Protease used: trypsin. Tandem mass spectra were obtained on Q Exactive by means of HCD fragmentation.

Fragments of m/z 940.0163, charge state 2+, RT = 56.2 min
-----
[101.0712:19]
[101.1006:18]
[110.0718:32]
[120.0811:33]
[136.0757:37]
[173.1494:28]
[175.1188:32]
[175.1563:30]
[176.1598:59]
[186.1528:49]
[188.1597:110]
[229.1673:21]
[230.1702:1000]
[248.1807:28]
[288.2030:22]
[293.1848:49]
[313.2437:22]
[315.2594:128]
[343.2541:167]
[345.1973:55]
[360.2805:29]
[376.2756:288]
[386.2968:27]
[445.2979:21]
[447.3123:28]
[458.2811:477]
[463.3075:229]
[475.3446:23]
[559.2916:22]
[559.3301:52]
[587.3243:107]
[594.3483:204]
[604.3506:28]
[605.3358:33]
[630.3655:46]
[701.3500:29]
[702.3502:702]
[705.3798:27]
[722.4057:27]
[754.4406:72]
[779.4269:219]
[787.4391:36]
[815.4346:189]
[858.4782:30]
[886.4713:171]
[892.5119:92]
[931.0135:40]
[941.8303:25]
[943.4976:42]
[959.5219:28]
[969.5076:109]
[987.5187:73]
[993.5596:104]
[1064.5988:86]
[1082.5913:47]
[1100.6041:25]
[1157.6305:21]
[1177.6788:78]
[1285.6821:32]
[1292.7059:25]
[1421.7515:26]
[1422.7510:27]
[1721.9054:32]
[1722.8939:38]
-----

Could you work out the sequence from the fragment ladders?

A neutral mass of 1878.018 Da follows from the precursor at m/z 940.0163 with charge 2+.

y ions: C-terminus first, starting mass water plus a proton (19.018):
y1 376.2756: +357.2578 = K(+229.16)
y2 463.3075: +87.0319 = S
y3 594.3483: +131.0408 = M
y4 722.4057: +128.0574 = Q
y5 779.4269: +57.0212 = G
y6 892.5119: +113.0850 = L/I
y7 993.5596: +101.0477 = T
y8 1064.5988: +71.0392 = A
y9 1177.6788: +113.0800 = L/I
y10 1292.7059: +115.0271 = D
y11 1421.7515: +129.0456 = E
Delta (MH+ - last y): 457.27 = a gap, perhaps D + L/I, or E + V, or M + P, after taking off the terminal +229.16

Starting from a proton (1.007), the b series reads from the N-terminus:
b1 343.2541: +342.2468 = L/I with the terminal +229.16
b2 458.2811: +115.0270 = D
b3 587.3243: +129.0432 = E
b4 702.3502: +115.0259 = D
b5 815.4346: +113.0844 = L/I
b6 886.4713: +71.0367 = A
b7 987.5187: +101.0474 = T
b8 1100.6041: +113.0854 = L/I
b9 1157.6305: +57.0264 = G
b10 1285.6821: +128.0516 = Q
Spacing between the final b ion and MH+ minus water: 575.33 = a gap that this step does not resolve

Match = [TMT6plex]-LDEDLATLGQMSK[TMT6plex], mass (calc.) = 1878.017 Da. The steps do not tell L from I, so the letters chosen there are not shown by the ladders.

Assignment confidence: confident, 99%
Interpreted peaks: 376.28 (y1) | 463.31 (y2) | 594.35 (y3) | 722.41 (y4) | 779.43 (y5) | 892.51 (y6) | 993.56 (y7) | 1064.60 (y8) | 1177.68 (y9) | 1292.71 (y10) | 1421.75 (y11) | 343.25 (b1) | 458.28 (b2) | 587.32 (b3) | 702.35 (b4) | 815.43 (b5) | 886.47 (b6) | 987.52 (b7) | 1100.60 (b8) | 1157.63 (b9) | 1285.68 (b10) | 445.30 (y2-H2O) | 705.38 (y4-NH3) | 969.51 (b7-H2O) | 1082.59 (b8-H2O) | 315.26 (a1) | 559.33 (a3) | 787.44 (a5) | 858.48 (a6) | 959.52 (a7) | 931.01 (p-H2O++) | 101.07 (immonium Q) | 230.17 (tag ion) | 1422.75 (y11 iso1)